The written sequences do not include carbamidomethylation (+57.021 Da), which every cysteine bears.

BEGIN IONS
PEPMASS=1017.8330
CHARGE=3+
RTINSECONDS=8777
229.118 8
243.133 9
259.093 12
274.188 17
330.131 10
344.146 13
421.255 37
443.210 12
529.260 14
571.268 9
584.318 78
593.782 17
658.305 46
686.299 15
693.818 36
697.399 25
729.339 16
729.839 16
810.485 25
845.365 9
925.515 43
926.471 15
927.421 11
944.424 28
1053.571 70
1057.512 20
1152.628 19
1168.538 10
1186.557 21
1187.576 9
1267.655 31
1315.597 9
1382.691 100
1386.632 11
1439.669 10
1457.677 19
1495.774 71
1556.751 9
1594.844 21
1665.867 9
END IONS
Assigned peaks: 274.188 [y2+ +VR] | 421.255 [y3+ +F] | 584.318 [y4+ +Y] | 697.399 [y5+ +I] | 810.485 [y6+ +L] | 925.515 [y7+ +D] | 1053.571 [y8+ +Q] | 1152.628 [y9+ +V] | 1267.655 [y10+ +D] | 1382.691 [y11+ +D] | 1495.774 [y12+ +L] | 1594.844 [y13+ +V] | 1665.867 [y14+ +A] | 229.118 [b2+ +DL] | 845.365 [b8+] | 944.424 [b9+ +V] | 1057.512 [b10+ +L] | 1186.557 [b11+ +E] | 1315.597 [b12+ +E] | 1386.632 [b13+ +A] | 1457.677 [b14+ +A] | 1556.751 [b15+ +V] | 1168.538 [b11-H2O+] | 1439.669 [b14-H2O+] | 243.133 [int LE] | 259.093 [int EE] | 330.131 [int EEA] | 344.146 [int LDD] | 443.210 [int LEEA]
Candidate sequences: {"DLGTQENSVLEEAAVLDDVQDLIYFVR": 0.90}
PTMs: none | Monoisotopic mass: 3050.5084 Da | Matched intensity: 79% | Residues whose order the peaks leave open: D1-L2, G3-S8, V26-R27

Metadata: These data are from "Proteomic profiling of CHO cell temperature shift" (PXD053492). The specimen is from Cricetulus griseus. The sample: strain: CHO-K1 (monoclonal antibody producing); material: cells; medium: SFM-II; treatment: 37 °C (no shift). Digest: trypsin. Note that the data were acquired on Orbitrap Eclipse with HCD fragmentation.